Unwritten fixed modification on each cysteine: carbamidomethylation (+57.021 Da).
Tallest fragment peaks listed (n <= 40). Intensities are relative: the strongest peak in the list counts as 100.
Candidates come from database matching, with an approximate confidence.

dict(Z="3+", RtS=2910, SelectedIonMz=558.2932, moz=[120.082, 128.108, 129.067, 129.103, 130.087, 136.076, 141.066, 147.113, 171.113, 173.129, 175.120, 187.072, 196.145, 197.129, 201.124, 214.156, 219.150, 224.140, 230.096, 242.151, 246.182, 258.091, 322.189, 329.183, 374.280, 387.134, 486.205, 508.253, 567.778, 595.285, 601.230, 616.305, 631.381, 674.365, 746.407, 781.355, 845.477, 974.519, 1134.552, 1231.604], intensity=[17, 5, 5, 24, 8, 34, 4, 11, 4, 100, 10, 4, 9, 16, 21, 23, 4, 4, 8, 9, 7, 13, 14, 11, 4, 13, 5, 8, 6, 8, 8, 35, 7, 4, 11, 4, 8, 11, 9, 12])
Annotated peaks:
173.13 → a2
616.31 → y10^2
129.10 → y1-H2O
214.16 → internal LQ-CO
201.12 → b2
387.13 → internal PCE
258.09 → internal PC
1231.60 → y10
147.11 → y1
746.41 → y6
974.52 → y8
329.18 → b3
242.15 → internal LQ
1134.55 → y9
230.10 → internal PC-CO
130.09 → y1-NH3
601.23 → internal PCEVD
845.48 → y7
631.38 → y5
246.18 → y2
567.78 → y9^2
486.21 → internal PCEV
374.28 → y3
Possible identities: {"SLQLPCEVDQEKVK": "high"}
Modifications: only the fixed ones
Calculated mass: 1671.8502 Da
Share of listed intensity explained: 70%
Bond coverage: 11 of 13
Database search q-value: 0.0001
Precursor neutral mass: 1671.858 Da
Order taken from the database: S1-L2, Q10-E11

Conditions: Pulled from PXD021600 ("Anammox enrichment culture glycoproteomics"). The study covers Candidatus Kuenenia stuttgartensis and Candidatus Brocadia sapporoensis. Experimental condition: material: enrichment culture biomass. Proteolysis: trypsin. Instrument used: Q Exactive. Fragmentation used: HCD.